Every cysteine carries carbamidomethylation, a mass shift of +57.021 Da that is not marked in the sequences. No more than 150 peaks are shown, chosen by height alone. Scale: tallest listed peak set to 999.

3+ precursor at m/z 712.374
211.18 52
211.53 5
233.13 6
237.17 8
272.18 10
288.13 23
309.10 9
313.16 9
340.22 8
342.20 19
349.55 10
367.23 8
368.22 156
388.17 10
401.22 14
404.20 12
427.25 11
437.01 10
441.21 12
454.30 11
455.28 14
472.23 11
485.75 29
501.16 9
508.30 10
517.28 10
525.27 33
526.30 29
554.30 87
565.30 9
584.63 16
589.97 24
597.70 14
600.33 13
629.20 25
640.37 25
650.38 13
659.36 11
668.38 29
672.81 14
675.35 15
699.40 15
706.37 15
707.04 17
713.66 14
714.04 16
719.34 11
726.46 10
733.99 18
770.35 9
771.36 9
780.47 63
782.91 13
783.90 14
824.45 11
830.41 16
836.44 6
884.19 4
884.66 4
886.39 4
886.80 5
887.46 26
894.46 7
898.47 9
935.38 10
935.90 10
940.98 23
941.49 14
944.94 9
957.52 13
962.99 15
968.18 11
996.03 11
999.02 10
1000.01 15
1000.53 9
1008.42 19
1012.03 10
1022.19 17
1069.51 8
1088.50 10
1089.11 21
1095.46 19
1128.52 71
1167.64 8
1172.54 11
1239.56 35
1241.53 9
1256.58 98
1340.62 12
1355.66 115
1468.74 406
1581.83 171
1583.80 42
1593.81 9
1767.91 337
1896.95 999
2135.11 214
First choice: [+26.0157]-LVEWIIVQCGPDVGRPDR (0.85)
Mods: an acetaldehyde adduct on the N-terminus | Intensity explained: 74% | Backbone bonds with an ion: 10 of 17 | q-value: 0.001 | Neutral mass: 2134.100 Da
Peaks accounted for: [(211.18, "a2"), (368.22, "b3"), (388.17, "internal VQC"), (526.30, "a4"), (554.30, "b4"), (600.33, "y5"), (699.40, "y6"), (706.37, "p-H2O+++"), (780.47, "b6"), (782.91, "y14-NH3++"), (894.46, "y8-NH3"), (1128.52, "y10"), (1167.64, "b9"), (1239.56, "y11-NH3"), (1256.58, "y11"), (1355.66, "y12"), (1468.74, "y13"), (1581.83, "y14"), (1767.91, "y15"), (1896.95, "y16"), (2135.11, "p")]

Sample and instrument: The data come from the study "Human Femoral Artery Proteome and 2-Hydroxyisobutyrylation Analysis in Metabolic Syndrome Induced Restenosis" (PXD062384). The biological material was derived from Homo sapiens. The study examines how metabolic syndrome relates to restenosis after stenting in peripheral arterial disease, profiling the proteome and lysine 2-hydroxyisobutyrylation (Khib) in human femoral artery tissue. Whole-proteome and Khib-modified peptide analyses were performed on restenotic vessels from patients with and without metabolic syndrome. The digestion used trypsin. The data come from timsTOF Pro. The peak lists were processed by MaxQuant, which moves fragments of known charge to their 1+ m/z.